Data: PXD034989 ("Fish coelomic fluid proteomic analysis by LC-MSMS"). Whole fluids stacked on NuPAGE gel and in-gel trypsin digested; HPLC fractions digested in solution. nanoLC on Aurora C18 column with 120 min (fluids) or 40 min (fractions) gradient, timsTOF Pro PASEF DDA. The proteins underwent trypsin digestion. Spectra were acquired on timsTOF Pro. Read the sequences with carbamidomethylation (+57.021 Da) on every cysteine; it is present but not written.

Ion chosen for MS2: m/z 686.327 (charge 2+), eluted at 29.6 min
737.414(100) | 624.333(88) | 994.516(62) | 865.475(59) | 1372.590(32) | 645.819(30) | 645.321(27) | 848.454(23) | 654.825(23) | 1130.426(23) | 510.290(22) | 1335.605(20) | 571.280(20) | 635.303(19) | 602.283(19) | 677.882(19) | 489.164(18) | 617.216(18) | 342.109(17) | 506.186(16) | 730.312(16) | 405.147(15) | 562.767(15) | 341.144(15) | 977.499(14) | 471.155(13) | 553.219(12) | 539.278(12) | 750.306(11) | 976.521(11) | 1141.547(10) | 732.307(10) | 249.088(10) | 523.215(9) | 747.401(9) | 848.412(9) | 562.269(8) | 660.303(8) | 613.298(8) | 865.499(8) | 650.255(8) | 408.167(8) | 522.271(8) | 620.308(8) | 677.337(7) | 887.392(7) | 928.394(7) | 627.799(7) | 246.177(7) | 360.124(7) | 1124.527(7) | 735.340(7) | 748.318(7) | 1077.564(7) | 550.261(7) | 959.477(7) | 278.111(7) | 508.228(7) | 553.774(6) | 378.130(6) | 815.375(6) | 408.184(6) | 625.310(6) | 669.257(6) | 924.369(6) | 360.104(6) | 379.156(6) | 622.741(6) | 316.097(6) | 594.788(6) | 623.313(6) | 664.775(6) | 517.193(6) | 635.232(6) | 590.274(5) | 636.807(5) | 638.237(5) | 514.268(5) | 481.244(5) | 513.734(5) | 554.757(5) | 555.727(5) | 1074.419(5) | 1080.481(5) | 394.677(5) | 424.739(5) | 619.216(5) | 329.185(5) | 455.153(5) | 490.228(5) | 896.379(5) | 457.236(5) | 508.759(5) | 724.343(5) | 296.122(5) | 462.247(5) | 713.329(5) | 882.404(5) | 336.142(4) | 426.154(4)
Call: ETM[Oxidation]EQINTYVK
ID confidence: near certain
Alternatives: none in contention
Mods: oxidation on M3
Elemental formula: C58H94N14O22S
Share of listed intensity explained: 44%
Bond coverage: 7 of 10
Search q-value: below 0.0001
From protein: Thyroxine-binding globulin (LOC113074078, A0A6P6N2D7)
Protein positions: 161-171
Measured neutral mass: 1370.639 Da
Identified fragments: 737.414 -> y6 | 624.333 -> y5 | 994.516 -> y8 | 865.475 -> y7 | 848.454 -> y7-NH3 | 510.290 -> y4 | 571.280 -> y9++ | 489.164 -> b4-H2O | 617.216 -> b5-H2O | 506.186 -> int TM[Oxidation]EQ | 562.767 -> y9-NH3++ | 977.499 -> y8-NH3 | 539.278 -> y9-CH4SO++ | 1141.547 -> y9 | 249.088 -> int TM[Oxidation] | 562.269 -> y9-H2O++ | 246.177 -> y2 | 360.124 -> b3-H2O | 1124.527 -> y9-NH3 | 748.318 -> b6 | 378.130 -> b3 | 379.156 -> int NTY | 635.232 -> b5 | 457.236 -> int QINT